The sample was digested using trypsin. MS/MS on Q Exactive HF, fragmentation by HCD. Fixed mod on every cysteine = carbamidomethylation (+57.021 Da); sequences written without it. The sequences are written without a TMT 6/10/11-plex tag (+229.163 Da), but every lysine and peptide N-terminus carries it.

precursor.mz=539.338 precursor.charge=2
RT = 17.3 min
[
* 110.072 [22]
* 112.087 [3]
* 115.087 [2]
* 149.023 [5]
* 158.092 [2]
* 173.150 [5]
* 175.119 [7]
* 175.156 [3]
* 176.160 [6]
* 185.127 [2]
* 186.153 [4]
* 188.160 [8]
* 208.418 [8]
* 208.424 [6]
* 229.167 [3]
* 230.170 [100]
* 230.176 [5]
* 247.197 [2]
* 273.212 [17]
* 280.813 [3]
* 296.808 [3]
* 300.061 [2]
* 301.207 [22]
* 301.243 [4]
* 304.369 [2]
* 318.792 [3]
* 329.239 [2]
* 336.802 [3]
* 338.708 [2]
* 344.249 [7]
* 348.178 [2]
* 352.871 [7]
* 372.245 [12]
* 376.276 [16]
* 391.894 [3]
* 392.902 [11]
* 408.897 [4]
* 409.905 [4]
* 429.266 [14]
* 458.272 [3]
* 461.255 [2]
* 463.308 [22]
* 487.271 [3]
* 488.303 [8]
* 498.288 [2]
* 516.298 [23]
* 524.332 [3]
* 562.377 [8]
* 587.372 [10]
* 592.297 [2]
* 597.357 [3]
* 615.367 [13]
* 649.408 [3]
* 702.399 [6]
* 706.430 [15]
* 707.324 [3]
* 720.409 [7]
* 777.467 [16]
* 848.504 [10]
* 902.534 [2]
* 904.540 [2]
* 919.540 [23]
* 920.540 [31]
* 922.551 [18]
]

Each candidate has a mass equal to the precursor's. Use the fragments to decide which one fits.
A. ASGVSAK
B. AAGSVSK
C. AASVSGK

Which one? B, AAGSVSK. Count the b and y ions that match: 4 for A, 12 for B and 6 for C.

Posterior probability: 99%
Fragment assignments: 376.276 [y1 +K], 463.308 [y2 +S], 562.377 [y3 +V], 649.408 [y4 +S], 706.430 [y5 +G], 777.467 [y6 +A], 301.207 [b1 +A], 372.245 [b2 +A], 429.266 [b3 +G], 516.298 [b4 +S], 615.367 [b5 +V], 702.399 [b6 +S], 498.288 [b4-18], 597.357 [b5-18], 273.212 [a1], 344.249 [a2], 488.303 [a4], 587.372 [a5], 230.170 [intact tag]
Likely interfering peptide: SGSMDPSGAHPSVR, 3+, precursor 538.60. Ions: 175.119 [y1], 458.272 [y4], 461.255 [b3], 592.297 [b4], 707.324 [b5]